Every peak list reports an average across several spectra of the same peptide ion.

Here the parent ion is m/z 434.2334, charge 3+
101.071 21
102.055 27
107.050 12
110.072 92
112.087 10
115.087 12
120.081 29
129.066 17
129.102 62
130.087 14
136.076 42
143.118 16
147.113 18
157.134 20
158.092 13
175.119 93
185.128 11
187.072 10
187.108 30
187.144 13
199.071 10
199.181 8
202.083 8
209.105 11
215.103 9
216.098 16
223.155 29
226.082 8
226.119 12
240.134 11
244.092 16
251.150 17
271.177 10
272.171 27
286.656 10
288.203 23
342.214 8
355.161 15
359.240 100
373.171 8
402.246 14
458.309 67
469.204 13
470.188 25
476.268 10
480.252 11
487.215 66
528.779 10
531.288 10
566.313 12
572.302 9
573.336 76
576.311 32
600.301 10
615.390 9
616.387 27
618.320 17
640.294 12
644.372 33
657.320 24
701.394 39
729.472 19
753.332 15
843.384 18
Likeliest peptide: KEN(deam)NLGADVALR (0.75) or KENN(deam)LGADVALR (0.25)
Annotated peaks, assuming the first: 101.071 [internal-GA-CO], 102.055 [imm E], 112.087 [imm R-NH3], 129.066 [internal-GA], 157.134 [internal-AL-CO], 158.092 [y1-NH3], 175.119 [y1], 185.128 [internal-AL], 187.072 [internal-AD], 187.108 [internal-DV-CO], 215.103 [internal-DV], 240.134 [b2-H2O], 244.092 [internal-GAD], 271.177 [y2-NH3], 288.203 [y2], 342.214 [y3-NH3], 355.161 [b3-H2O], 359.240 [y3], 373.171 [b3], 458.309 [y4], 469.204 [b4-H2O], 470.188 [b4-NH3], 487.215 [b4], 572.302 [a5], 573.336 [y5], 600.301 [b5], 640.294 [b6-NH3], 644.372 [y6], 657.320 [b6], 701.394 [y7], 843.384 [b8]

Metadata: Material from Escherichia coli was analysed. Peptides were fragmented with HCD.